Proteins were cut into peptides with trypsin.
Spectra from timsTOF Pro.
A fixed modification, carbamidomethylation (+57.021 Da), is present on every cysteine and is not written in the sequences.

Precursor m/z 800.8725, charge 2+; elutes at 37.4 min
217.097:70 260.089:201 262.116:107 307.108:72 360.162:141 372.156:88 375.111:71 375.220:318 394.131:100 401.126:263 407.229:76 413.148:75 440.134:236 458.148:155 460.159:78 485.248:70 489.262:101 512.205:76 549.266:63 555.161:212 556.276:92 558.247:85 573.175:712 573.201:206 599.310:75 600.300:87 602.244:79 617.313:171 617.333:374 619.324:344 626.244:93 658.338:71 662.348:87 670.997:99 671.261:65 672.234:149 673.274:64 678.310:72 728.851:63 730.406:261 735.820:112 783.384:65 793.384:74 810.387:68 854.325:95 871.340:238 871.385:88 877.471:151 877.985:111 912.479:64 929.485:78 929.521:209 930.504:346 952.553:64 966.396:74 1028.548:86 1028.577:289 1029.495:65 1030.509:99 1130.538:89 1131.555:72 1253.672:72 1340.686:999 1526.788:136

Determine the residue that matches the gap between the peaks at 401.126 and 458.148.
They sit 57.022 apart, and that matches glycine (G) (residue mass 57.021).

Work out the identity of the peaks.
- 260.089: internal DSG
- 375.111: internal DSGD
- 375.220: y3+
- 401.126: b4+
- 440.134: b5-H2O+
- 458.148: b5+
- 489.262: y4+
- 555.161: b6-H2O+
- 573.175: b6+
- 599.310: y5-H2O+
- 600.300: y5-NH3+
- 617.333: y5+
- 672.234: b7+
- 730.406: y6+
- 854.325: b9-NH3+
- 871.340: b9+
- 912.479: y8-NH3+
- 929.521: y8+
- 966.396: b10-H2O+
- 1028.577: y9+

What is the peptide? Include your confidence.
(pyro)-QSDSGDVQALQNEVK [99%]